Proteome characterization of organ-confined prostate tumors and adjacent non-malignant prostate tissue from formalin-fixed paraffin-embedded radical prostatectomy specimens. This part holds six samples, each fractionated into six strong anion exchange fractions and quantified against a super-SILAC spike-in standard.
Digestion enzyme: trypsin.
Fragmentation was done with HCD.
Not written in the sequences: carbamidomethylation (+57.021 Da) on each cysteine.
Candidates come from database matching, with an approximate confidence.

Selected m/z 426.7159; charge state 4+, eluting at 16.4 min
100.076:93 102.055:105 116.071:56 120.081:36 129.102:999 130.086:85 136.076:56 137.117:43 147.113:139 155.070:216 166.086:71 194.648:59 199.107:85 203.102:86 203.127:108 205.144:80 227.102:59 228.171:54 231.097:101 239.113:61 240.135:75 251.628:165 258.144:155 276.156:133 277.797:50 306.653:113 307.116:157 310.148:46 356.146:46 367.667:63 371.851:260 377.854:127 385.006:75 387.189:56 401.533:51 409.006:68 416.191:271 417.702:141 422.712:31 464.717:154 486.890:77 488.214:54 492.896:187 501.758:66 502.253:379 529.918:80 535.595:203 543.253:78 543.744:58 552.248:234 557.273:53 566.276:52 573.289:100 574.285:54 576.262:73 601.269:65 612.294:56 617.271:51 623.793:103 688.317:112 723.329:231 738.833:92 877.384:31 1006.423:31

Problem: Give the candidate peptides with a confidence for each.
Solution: {"VKTEDEKEKDPEEK": 0.99}

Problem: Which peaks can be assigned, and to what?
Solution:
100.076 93 none
102.055 105 immonium E
116.071 56 none
120.081 36 none
129.102 999 y1-H2O
130.086 85 y1-NH3
136.076 56 none
137.117 43 none
147.113 139 y1
155.070 216 none
166.086 71 none
194.648 59 none
199.107 85 none
203.102 86 y3++
203.127 108 none
205.144 80 none
227.102 59 none
228.171 54 b2
231.097 101 none
239.113 61 none
240.135 75 none
251.628 165 y4++
258.144 155 y2-H2O
276.156 133 y2
277.797 50 none
306.653 113 none
307.116 157 none
310.148 46 none
356.146 46 internal-PEE
367.667 63 none
371.851 260 none
377.854 127 y9+++
385.006 75 none
387.189 56 y3-H2O
401.533 51 b10+++
409.006 68 none
416.191 271 y10+++
417.702 141 none
422.712 31 none
464.717 154 none
486.890 77 none
488.214 54 none
492.896 187 y12+++
501.758 66 y8++
502.253 379 y4
529.918 80 none
535.595 203 y13+++
543.253 78 none
543.744 58 none
552.248 234 none
557.273 53 y9-H2O++
566.276 52 y9++
573.289 100 b5
574.285 54 none
576.262 73 none
601.269 65 none
612.294 56 none
617.271 51 y5
623.793 103 y10++
688.317 112 y11++
723.329 231 none
738.833 92 y12++
877.384 31 none
1006.423 31 none

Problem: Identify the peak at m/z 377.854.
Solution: At m/z 377.854 the ion is y9+++, which denotes the last 9 residues (EKEKDPEEK), charge 3+.

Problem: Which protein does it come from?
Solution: Histone deacetylase 1 (HDAC1, Q13547), residues 443 to 456.

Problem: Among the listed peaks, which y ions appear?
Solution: y1, y2, y3, y4, y5, y8, y9, y10, y11, y12 and y13.